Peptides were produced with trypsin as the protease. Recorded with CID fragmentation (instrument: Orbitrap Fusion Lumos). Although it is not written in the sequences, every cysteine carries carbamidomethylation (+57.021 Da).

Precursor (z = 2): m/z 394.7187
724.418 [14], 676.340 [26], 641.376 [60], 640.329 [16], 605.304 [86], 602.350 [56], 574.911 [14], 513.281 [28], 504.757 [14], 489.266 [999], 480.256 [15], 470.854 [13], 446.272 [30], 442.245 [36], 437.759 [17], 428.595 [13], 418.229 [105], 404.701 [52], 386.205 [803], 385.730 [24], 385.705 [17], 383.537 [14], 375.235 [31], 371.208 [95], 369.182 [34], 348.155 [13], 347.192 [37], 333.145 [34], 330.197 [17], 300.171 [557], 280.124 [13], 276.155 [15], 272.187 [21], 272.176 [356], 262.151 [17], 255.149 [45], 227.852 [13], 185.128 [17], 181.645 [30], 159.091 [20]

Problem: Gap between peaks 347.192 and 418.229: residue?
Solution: Gap of 71.037 observed, consistent with residue mass 71.037 for alanine (A).

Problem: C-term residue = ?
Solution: E, that is, glutamate.

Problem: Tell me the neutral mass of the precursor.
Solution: Evaluating 2 × (m/z − 1.00728) gives 787.423 Da.

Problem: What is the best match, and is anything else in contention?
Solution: WLAAAKE, confident

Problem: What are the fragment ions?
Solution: 489.266 y(5); 386.205 p-NH3(2+); 300.171 b(2); 272.176 a(2); 418.229 y(4); 371.208 b(3); 641.376 b(6); 602.350 y(6); 347.192 y(3); 442.245 b(4); 513.281 b(5); 159.091 imm W; 185.128 int. LA; 276.155 y(2)

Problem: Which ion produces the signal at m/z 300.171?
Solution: m/z 300.171 is due to b(2), that is, the first 2 residues (WL), charge 1+.

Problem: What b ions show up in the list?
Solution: b2, b3, b4, b5 and b6.

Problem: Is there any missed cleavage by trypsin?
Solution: 1, located after K6.

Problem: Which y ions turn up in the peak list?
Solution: y2, y3, y4, y5 and y6.